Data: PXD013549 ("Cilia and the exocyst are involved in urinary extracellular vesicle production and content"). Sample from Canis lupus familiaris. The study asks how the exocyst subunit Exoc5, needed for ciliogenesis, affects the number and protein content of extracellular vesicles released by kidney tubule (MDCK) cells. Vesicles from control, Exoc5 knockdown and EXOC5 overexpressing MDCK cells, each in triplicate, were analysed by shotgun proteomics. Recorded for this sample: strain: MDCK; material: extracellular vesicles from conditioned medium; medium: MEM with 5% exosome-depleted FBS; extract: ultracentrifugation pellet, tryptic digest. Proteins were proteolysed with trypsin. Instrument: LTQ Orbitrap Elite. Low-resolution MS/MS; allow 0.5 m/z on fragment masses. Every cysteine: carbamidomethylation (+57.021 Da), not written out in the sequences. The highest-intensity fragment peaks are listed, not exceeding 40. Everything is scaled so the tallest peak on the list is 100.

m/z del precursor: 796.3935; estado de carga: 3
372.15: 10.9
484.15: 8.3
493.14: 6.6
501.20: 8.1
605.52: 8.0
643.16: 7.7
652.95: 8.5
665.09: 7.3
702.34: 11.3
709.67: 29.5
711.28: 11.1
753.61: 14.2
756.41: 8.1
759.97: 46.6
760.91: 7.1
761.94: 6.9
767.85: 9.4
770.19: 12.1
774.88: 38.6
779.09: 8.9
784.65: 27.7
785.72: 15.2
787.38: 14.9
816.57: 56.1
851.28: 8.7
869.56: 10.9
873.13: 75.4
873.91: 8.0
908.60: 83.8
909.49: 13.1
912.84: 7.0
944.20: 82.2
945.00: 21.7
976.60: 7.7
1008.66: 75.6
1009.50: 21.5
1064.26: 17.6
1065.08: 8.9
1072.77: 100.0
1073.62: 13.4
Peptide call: DQQEAALLDVVNDGVEDLRCK
Confidence in the match: 0.99
Formula: C98H163N29O38S
Calculated monoisotopic mass: 2386.1435 Da
Precursor mass error: +6.4 ppm
Matched intensity: 68%
Cleavages seen: 11 of 20
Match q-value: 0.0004
Neutral mass: 2386.159 Da
Explained peaks:
1072.77  y19++
908.60  y16++
944.20  y17++
1008.66  y18++
873.13  y15++
816.57  y14++
759.97  y13++
784.65  b15++
702.34  y12++
869.56  b8
372.15  b3
851.28  b8-H2O
652.95  y11++
484.15  b4-NH3
756.41  b7
501.20  b4
976.60  y8
643.16  b6